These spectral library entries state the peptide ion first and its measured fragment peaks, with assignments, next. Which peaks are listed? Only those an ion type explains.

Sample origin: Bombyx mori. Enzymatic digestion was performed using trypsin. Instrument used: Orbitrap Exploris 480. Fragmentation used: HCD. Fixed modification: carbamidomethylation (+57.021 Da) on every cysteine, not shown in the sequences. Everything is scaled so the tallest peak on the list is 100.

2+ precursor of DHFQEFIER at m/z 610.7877
158.093   3% = y1-NH3
175.119   26% = y1
225.099   26% = a2
235.083   14% = b2-H2O
253.094   100% = b2
257.141   4% = HF-CO internal
261.159   3% = FI internal
276.133   2% = FQ internal
285.135   4% = HF internal
287.136   3% = y2-NH3
304.162   4% = y2
382.152   7% = b3-H2O
400.163   17% = b3
405.178   5% = FQE internal
417.247   3% = y3
518.266   2% = QEFI internal
528.219   3% = b4
547.287   2% = y4-NH3
552.245   2% = FQEF internal
553.276   9% = y8 2+
564.315   13% = y4
601.785   7% = precursor-H2O 2+
602.276   4% = precursor-NH3 2+
657.261   4% = b5
675.349   3% = y5-H2O
693.358   17% = y5
803.407   5% = y6-H2O
804.391   10% = y6-NH3
821.417   46% = y6
951.463   3% = y7-NH3
968.486   86% = y7
Confidence: confident